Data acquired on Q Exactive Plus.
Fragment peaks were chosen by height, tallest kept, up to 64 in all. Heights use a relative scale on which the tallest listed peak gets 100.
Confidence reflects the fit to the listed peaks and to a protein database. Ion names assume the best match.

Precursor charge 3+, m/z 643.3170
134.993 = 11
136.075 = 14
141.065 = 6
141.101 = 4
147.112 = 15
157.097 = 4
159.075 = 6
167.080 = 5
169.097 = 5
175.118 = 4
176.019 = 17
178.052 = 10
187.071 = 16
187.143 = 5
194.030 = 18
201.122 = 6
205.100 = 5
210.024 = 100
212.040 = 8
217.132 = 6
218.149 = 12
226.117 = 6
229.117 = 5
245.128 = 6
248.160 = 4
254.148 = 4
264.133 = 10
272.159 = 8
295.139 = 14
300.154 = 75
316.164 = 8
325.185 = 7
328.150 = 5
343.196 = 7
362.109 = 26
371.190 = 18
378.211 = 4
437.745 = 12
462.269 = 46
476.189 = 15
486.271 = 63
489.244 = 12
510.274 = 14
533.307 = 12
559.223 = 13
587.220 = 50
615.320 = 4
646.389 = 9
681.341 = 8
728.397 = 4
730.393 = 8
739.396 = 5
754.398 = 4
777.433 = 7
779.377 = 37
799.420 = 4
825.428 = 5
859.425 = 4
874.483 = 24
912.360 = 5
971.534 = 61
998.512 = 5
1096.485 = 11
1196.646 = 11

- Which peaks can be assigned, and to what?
  141.10 is int. AP-CO, 147.11 is y1+, 159.08 is a2+, 169.10 is int. AP, 187.07 is b2+, 201.12 is y2-NH3+, 217.13 is int. ML-CO, 218.15 is y2+, 226.12 is int. PQ, 229.12 is int. DL, 245.13 is int. ML, 272.16 is a3+, 300.15 is b3+, 316.16 is int. MLA, 343.20 is a4+, 362.11 is int. PPS[Phospho], 371.19 is b4+, 437.75 is y8++, 462.27 is y4+, 486.27 is y9++, 510.27 is int. PPMLA, 533.31 is y5+, 587.22 is int. PPS[Phospho]PQ, 646.39 is y6+, 730.39 is y14-H3PO4++, 777.43 is y7+, 779.38 is y14++, 859.43 is b9-H3PO4+, 874.48 is y8+, 971.53 is y9+, 1196.65 is y11+

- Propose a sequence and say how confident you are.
  ADLAPPS[Phospho]PQPPMLAPFAK
Assignment confidence: very strong